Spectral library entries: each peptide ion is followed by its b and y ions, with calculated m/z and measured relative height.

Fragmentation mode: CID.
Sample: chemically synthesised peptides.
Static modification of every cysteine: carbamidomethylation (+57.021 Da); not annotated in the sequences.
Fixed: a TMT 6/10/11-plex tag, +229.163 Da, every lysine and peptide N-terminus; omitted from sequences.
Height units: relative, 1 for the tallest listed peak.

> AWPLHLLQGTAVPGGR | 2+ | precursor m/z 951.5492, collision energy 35
```text
301.2073 0.230 b1+
386.2146 0.370 y4+
485.2831 0.060 y5+
487.2866 0.480 b2+
556.3202 0.060 y6+
584.3394 0.050 b3+
594.8582 0.030 b8++
603.3411 0.050 y12++
623.3689 0.040 b9++
657.3679 0.070 y7+
659.8831 0.010 y13++
673.8928 0.040 b10++
697.4235 0.170 b4+
708.4095 0.070 y14++
709.4113 0.030 b11++
714.3893 0.280 y8+
758.9455 0.020 b12++
801.4492 0.230 y15++
807.4719 0.040 b13++
834.4824 0.350 b5+
842.4479 0.180 y9+
864.4933 0.030 b15++
955.5320 0.080 y10+
1060.6505 0.130 b7+
1068.6160 0.270 y11+
1188.7091 0.120 b8+
1205.6749 0.340 y12+
1245.7306 0.030 b9+
1318.7590 0.090 y13+
1346.7782 0.030 b10+
1415.8118 1.000 y14+
1417.8153 0.170 b11+
1516.8838 0.370 b12+
1601.8911 0.120 y15+
1727.9795 0.030 b15+
```

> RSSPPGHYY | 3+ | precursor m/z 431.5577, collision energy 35
```text
182.0812 0.030 y1+
280.6713 0.010 b3++
345.1445 0.130 y2+
367.1689 0.010 y6++
377.7241 0.230 b5++
386.2713 0.010 b1+
406.2348 0.090 b6++
410.6848 0.020 y7++
474.7643 1.000 b7++
556.2960 0.070 b8++
811.4623 0.010 b6+
```

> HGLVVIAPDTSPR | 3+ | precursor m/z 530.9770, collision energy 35
```text
212.6289 0.010 b2++
318.7052 0.140 b4++
336.6692 0.260 y6++
359.2037 0.010 y3+
367.2291 0.010 b1+
368.2394 0.360 b5++
372.1878 0.130 y7++
424.2506 0.660 b2+
428.7298 0.040 y8++
460.2514 0.910 y4+
478.2640 0.070 y9++
508.8264 0.020 b8++
537.3347 0.030 b3+
566.3398 0.020 b9++
575.2784 0.030 y5+
616.8636 0.020 b10++
636.4031 0.130 b4+
660.3797 0.020 b11++
672.3311 1.000 y6+
735.4715 0.190 b5+
743.3682 0.280 y7+
848.5555 0.050 b6+
856.4523 0.110 y8+
919.5927 0.080 b7+
955.5208 0.020 y9+
```

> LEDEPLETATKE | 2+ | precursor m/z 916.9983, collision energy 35
```text
343.2543 0.065 b1+
472.2969 0.130 b2+
505.3183 0.130 y2+
587.3238 1.000 b3+
606.3660 0.174 y3+
677.4031 0.087 y4+
716.3664 0.522 b4+
745.8748 0.087 y11++
778.4508 0.348 y5+
813.4192 0.630 b5+
843.4717 0.522 b11++
907.4934 0.043 y6+
926.5032 0.022 b6+
1055.5458 0.174 b7+
1117.6302 0.543 y8+
1246.6729 0.348 y9+
1328.6783 0.043 b10+
1361.6997 0.130 y10+
1490.7423 0.043 y11+
```

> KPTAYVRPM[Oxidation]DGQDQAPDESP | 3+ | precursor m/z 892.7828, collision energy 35
```text
332.1452 0.010 y3+
428.7865 0.080 b4++
544.2249 0.080 y5+
559.8524 0.020 b6++
587.4281 0.020 b1+
615.2620 0.030 y6+
637.9029 0.050 b7++
743.3206 0.020 y7+
759.9470 0.020 b9++
779.8256 0.010 y14++
785.5286 0.060 b3+
817.4604 0.150 b10++
829.3597 0.140 y15++
845.9712 0.020 b11++
856.5657 0.050 b4+
858.3476 0.020 y8+
910.0005 0.040 b12++
967.5139 0.150 b13++
1031.5432 0.190 b14++
1043.4276 0.020 y10+
1067.0618 1.000 b15++
1115.5881 0.010 b16++
1173.1017 0.040 b17++
1237.6229 0.150 b18++
1281.1389 0.140 b19++
```

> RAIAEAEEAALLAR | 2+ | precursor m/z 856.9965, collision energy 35
```text
246.1561 0.020 y2+
359.2401 0.020 y3+
386.2713 0.180 b1+
457.3084 0.050 b2+
472.3242 0.060 y4+
485.7796 0.060 b7++
536.7853 0.050 y10++
543.3613 0.070 y5+
550.3009 0.300 b8++
570.3925 0.070 b3+
572.3038 0.020 y11++
585.8195 0.530 b9++
614.3984 0.650 y6+
621.3380 1.000 b10++
641.4296 0.110 b4+
664.3644 0.070 y13++
677.8801 0.380 b11++
734.4221 0.250 b12++
743.4410 0.440 y7+
769.9406 0.300 b13++
770.4722 0.580 b5+
841.5093 0.080 b6+
872.4836 0.050 y8+
943.5208 0.650 y9+
970.5519 0.280 b7+
1072.5634 0.110 y10+
1099.5945 0.380 b8+
1143.6005 0.190 y11+
1170.6316 0.080 b9+
1241.6687 0.160 b10+
1256.6844 0.170 y12+
1327.7216 0.550 y13+
1354.7528 0.110 b11+
1467.8369 0.120 b12+
1538.8740 0.260 b13+
```

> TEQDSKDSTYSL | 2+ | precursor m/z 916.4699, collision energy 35
```text
331.2179 0.020 b1+
460.2605 0.070 b2+
574.3216 0.040 b6++
588.3190 0.040 b3+
622.8140 0.030 y9++
631.8351 1.000 b7++
675.3511 0.060 b8++
685.3039 0.020 y6+
703.3460 0.540 b4+
725.8749 0.170 b9++
790.3781 0.020 b5+
807.4066 0.210 b10++
850.9226 0.270 b11++
1042.5618 0.020 y7+
1129.5939 0.410 y8+
1244.6207 0.040 y9+
1262.6628 0.020 b7+
1372.6793 0.030 y10+
1501.7219 0.030 y11+
```

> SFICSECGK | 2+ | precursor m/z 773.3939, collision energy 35
```text
317.2022 0.340 b1+
376.2757 0.300 y1+
433.2972 0.170 y2+
464.2707 0.590 b2+
485.2202 0.010 y6++
577.3547 0.630 b3+
593.3278 0.530 y3+
615.2964 0.020 y8++
722.3704 0.230 y4+
737.3854 0.380 b4+
809.4025 0.660 y5+
824.4174 0.100 b5+
953.4600 0.580 b6+
969.4331 1.000 y6+
1082.5172 0.560 y7+
1113.4906 0.160 b7+
1170.5121 0.150 b8+
1229.5856 0.300 y8+
```

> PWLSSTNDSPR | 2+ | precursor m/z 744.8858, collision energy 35
```text
272.1717 0.040 y2+
359.2037 0.560 y3+
474.2307 0.020 y4+
513.3023 0.180 b2+
588.2736 0.020 y5+
626.3864 0.250 b3+
689.3213 0.040 y6+
713.4184 0.180 b4+
776.3533 0.090 y7+
800.4504 0.050 b5+
863.3854 0.300 y8+
901.4981 0.040 b6+
976.4694 0.150 y9+
1015.5410 0.060 b7+
1130.5680 1.000 b8+
1162.5487 0.070 y10+
1217.6000 0.150 b9+
1314.6527 0.050 b10+
```

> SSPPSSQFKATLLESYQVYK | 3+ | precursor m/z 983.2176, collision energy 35
```text
317.2022 0.020 b1+
376.2757 0.265 y1+
383.7367 0.010 y4++
404.2343 0.092 b2+
501.2870 0.041 b3+
539.3391 0.194 y2+
573.3057 0.020 y7++
598.3398 0.010 b4+
629.8477 0.041 y8++
638.4075 0.122 y3+
685.3718 0.061 b5+
686.3897 0.031 y9++
702.8980 0.224 b9++
736.9136 0.041 y10++
738.4166 0.184 b10++
766.4661 0.194 y4+
772.4039 0.041 b6+
788.9404 0.255 b11++
845.4824 0.326 b12++
900.4624 0.071 b7+
902.0245 0.296 b13++
929.5294 0.296 y5+
951.0610 1.000 y12++
966.5458 0.326 b14++
1010.0618 0.122 b15++
1016.5614 0.235 y6+
1024.5952 0.082 y13++
1047.5309 0.082 b8+
1088.6245 0.051 y14++
1091.5934 0.092 b16++
1132.1405 0.031 y15++
1145.6040 0.224 y7+
1155.6227 0.357 b17++
1175.6566 0.051 y16++
1205.1570 0.245 b18++
1224.1830 0.082 y17++
1258.6881 0.143 y8+
1272.7094 0.357 y18++
1286.6886 0.173 b19++
1316.2253 0.112 y19++
1371.7721 0.082 y9+
1404.7887 0.020 b9+
1472.8198 0.061 y10+
1475.8258 0.020 b10+
1543.8569 0.051 y11+
1576.8735 0.010 b11+
```